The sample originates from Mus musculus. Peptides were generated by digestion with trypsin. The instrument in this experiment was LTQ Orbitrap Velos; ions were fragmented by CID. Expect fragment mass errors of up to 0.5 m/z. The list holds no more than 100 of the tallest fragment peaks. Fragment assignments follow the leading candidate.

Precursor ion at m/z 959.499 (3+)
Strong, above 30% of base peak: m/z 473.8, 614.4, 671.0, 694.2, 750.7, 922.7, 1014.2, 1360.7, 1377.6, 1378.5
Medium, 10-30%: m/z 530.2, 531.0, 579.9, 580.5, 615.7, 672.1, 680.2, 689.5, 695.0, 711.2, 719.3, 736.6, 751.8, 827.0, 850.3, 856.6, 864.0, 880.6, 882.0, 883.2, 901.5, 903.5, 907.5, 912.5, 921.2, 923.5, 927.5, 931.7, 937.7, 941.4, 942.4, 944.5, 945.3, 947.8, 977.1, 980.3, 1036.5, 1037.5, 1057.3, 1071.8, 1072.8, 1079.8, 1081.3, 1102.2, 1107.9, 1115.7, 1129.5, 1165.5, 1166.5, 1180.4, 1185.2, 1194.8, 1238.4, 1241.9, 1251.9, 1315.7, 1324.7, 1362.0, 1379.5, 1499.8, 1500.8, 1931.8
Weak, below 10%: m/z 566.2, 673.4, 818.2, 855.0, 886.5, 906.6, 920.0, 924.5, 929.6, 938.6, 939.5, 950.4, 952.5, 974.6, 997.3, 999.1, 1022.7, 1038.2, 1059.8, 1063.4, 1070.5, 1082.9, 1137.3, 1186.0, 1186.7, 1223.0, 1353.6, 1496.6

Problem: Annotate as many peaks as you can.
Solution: b4^2 (473.8), b6^2 (579.9), y13^2 (689.5), b7^2 (694.2), y7 (719.3), b8^2 (750.7), y8 (850.3), b10^2 (856.6), b11^2 (921.2), b4-NH3 (929.6), b13^2 (1014.2), y10 (1036.5), b5 (1059.8), b14^2 or y19^2 (1079.8), b15^2 (1107.9), y11 (1165.5), b17-H2O^2 (1185.2), b18^2 (1251.9), y13 (1377.6), y13 M+1 (1378.5), b8 (1499.8)

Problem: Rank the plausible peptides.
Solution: [TMT6plex]-MK[TMT6plex]LDIVC[Nethylmaleimide]IPDEADMGTADSLR
How sure: 0.99

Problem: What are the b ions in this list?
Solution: b4, b5, b6, b7, b8, b10, b11, b13, b15 and b18.